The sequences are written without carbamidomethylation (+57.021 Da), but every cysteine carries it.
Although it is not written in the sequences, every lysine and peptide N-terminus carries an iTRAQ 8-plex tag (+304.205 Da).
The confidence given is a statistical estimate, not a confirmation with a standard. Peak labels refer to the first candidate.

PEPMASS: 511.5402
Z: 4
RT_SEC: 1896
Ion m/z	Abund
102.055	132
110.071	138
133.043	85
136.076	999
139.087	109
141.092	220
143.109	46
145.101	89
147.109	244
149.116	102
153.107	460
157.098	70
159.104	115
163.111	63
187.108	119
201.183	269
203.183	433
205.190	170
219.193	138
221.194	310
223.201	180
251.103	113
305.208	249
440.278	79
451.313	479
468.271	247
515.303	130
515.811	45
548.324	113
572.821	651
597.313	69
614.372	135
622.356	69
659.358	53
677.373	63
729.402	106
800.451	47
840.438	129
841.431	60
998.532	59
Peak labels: 451.313 -> y1 +K; 614.372 -> y2 +Y; 729.402 -> y3 +D; 468.271 -> b1 +Y; 597.313 -> b2 +E; 572.821 -> b4++ +KD; 622.356 -> b5++ +V; 440.278 -> a1; 659.358 -> EKD-H2O internal; 677.373 -> EKD internal; 102.055 -> Imm-E; 136.076 -> Imm-Y; 305.208 -> cleaved tag
Proposed sequence: YEKDVADYK [99%]
Molecular formula: C72[13C]21H147N20[15N]3O27
Calculated monoisotopic mass: 2042.1452 Da
Precursor mass error: -6.6 ppm
Explained intensity: 45%
Bonds covered: 7 of 8
Observed mass: 2042.132 Da
Order not shown by the fragments: K3-D4

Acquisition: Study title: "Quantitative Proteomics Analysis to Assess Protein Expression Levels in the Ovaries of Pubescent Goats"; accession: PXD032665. Material from Capra hircus was analysed. The sample: strain: Anhui white goat; material: ovary; itraq mix: prepubertal and pubertal ovaries. Peptides were produced with trypsin as the protease. Acquisition instrument: Q Exactive HF.